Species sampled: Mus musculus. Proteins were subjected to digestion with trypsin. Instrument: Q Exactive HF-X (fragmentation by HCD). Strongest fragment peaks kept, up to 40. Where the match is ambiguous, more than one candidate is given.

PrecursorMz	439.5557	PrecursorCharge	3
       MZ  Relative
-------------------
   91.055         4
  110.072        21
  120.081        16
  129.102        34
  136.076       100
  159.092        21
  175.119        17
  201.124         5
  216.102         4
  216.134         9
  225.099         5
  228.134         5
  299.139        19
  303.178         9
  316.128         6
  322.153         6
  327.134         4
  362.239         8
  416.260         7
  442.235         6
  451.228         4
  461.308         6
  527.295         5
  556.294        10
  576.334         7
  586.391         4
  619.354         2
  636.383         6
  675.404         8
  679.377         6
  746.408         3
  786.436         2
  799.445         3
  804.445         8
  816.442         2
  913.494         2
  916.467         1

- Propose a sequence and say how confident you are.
  YYWEVDVSKK
Conf.: high

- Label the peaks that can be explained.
  y1-H2O 129.102
Imm-Y 136.076
Imm-W 159.092
SK internal 216.134
a2 299.139
WE internal 316.128
b2 327.134
y3 362.239
y4 461.308
y5 576.334
y6 675.404
y7-H2O 786.436
y7 804.445

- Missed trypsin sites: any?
  1 in total, after K9.

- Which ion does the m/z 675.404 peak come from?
  Peak m/z 675.404 -> y6: the last 6 residues (VDVSKK), charge 1+.

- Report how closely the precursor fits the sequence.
  The calculated m/z is 439.5556, so the error is +0.3 ppm.

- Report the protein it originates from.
  Tripartite motif-containing protein 6 (Trim6, Q8BGE7), residues 355 to 364.